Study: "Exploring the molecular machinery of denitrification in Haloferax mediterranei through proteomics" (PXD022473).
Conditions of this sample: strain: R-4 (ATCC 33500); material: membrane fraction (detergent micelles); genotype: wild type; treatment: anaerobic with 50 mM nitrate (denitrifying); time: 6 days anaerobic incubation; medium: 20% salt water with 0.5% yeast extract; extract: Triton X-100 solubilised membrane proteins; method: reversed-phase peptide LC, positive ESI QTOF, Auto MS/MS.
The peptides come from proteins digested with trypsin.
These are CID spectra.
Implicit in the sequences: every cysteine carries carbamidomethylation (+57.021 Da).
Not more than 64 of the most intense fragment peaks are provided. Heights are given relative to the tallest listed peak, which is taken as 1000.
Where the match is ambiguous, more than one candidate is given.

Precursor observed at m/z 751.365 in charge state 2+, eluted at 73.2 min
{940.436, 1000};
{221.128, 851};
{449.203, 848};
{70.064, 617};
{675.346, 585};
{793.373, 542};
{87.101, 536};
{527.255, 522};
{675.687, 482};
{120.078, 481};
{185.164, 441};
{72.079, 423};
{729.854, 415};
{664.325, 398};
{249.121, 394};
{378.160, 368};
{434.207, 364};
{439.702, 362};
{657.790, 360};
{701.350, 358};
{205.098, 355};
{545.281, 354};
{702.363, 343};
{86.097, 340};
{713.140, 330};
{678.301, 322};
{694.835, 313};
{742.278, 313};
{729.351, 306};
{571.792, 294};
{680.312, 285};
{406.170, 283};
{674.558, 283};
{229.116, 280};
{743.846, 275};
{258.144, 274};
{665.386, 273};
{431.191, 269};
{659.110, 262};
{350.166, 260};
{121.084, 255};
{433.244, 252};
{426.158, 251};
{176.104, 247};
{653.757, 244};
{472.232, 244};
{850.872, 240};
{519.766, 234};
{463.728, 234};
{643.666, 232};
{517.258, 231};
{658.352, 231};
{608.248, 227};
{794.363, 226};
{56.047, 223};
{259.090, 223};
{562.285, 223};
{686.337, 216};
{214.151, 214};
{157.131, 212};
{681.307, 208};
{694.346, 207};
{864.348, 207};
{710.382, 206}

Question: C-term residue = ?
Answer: Arginine (R)

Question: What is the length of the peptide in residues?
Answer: 13 amino acid residues.

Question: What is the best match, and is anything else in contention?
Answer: TFEALFEDSSTVR
Estimated confidence: 99%

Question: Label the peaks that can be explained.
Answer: y8 at 940.436 | a2 at 221.128 | b4 at 449.203 | y7 at 793.373 | y9++ at 527.255 | F immonium at 120.078 | V immonium at 72.079 | y6 at 664.325 | b2 at 249.121 | b3 at 378.160 | L/I immonium at 86.097 | b4-H2O at 431.191 | a3 at 350.166 | b5 at 562.285

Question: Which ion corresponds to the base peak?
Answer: That's y8 at m/z 940.436, in other words the last 8 residues (FEDSSTVR), charge 1+.

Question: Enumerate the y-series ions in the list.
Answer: y6, y7, y8 and y9.